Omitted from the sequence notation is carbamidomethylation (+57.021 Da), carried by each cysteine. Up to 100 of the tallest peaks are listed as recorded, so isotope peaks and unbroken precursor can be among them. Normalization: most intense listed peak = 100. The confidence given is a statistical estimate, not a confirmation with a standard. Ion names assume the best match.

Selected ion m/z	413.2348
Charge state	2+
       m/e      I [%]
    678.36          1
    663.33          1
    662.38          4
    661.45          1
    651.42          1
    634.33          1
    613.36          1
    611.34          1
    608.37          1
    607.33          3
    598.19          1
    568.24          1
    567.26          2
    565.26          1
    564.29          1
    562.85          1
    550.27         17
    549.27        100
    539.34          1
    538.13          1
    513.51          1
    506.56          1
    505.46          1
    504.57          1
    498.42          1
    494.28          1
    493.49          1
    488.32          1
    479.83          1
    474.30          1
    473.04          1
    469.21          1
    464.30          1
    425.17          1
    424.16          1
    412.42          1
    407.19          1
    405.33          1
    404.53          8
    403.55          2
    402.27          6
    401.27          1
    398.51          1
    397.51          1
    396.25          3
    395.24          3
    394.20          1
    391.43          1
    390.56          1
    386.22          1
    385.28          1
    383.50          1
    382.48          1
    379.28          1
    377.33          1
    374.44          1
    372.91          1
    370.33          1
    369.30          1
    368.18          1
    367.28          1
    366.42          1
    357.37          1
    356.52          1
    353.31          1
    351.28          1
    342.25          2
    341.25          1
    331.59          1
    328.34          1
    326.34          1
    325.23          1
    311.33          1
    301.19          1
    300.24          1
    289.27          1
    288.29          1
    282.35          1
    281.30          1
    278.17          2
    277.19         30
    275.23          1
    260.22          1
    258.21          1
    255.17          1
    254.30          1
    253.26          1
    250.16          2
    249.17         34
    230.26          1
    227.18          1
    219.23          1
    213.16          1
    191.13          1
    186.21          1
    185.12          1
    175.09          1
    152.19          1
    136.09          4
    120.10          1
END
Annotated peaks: 549.27: y5, 249.17: a2, 277.19: b2, 550.27: y5 13C, 404.53: precursor-H2O^2+, 402.27: y4, 136.09: Y immonium
Candidate sequences:
* LYFVGAR - 0.90
Mods: none
Molecular formula: C40H60N10O9
Matched intensity: 76%
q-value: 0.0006
Residues the ladder does not order: L1-Y2, V4-R7

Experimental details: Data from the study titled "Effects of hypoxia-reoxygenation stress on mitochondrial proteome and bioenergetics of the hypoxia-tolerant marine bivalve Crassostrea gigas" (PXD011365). Biological source: Magallana gigas. The sample: material: gill mitochondria; extract: phosphoprotein-enriched mitochondrial proteins. Proteins were subjected to digestion with trypsin. Fragments were measured at unit resolution, so match them within 0.5 m/z.